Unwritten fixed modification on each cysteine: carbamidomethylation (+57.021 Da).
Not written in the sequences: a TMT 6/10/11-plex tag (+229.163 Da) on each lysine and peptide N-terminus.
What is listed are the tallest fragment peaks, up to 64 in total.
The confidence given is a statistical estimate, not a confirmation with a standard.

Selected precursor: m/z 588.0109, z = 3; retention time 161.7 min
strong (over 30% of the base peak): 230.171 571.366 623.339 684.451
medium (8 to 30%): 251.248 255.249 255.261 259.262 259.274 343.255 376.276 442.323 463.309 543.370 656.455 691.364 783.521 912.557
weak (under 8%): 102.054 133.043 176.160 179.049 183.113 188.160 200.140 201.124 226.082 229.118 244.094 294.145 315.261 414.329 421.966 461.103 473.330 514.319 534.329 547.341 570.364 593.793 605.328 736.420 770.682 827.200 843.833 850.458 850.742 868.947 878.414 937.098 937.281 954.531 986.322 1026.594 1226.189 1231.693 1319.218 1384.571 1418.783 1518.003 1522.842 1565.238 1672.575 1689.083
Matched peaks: 376.276 is y1 +K | 463.309 is y2 +S | 623.339 is y3 +C | 736.420 is y4 +L | 850.458 is y5 +N | 343.255 is b1 +L | 442.323 is b2 +V | 571.366 is b3 +E | 684.451 is b4 +I | 783.521 is b5 +V | 912.557 is b6 +E | 1026.594 is b7 +N | 605.328 is y3-H2O | 315.261 is a1 | 414.329 is a2 | 543.370 is a3 | 656.455 is a4 | 201.124 is VE-CO internal | 226.082 is EN-H2O internal | 229.118 is VE internal | 244.094 is EN internal | 102.054 is imm(E) | 133.043 is imm(C(cam)) | 230.171 is intact tag
ID: LVEIVENLCSK (0.99)
Modifications: only the fixed ones
Calculated monoisotopic mass: 1761.0112 Da
Bond coverage: 10 of 10
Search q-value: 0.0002
Taxon: Mytilus galloprovincialis
Measured neutral mass: 1761.011 Da
Order not fixed by the main ion series: none

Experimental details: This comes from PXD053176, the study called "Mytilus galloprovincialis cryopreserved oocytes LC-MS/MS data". Sample origin: Mytilus galloprovincialis. Sample details: material: oocytes; multiplexed conditions: seawater control, DMSO 1.5 M, ethylene glycol 1.5 M, each cryoprotectant with flash freezing or monitored slow freezing; fraction: 6. Enzyme used for proteolysis: trypsin. Acquisition instrument: LTQ Orbitrap Elite.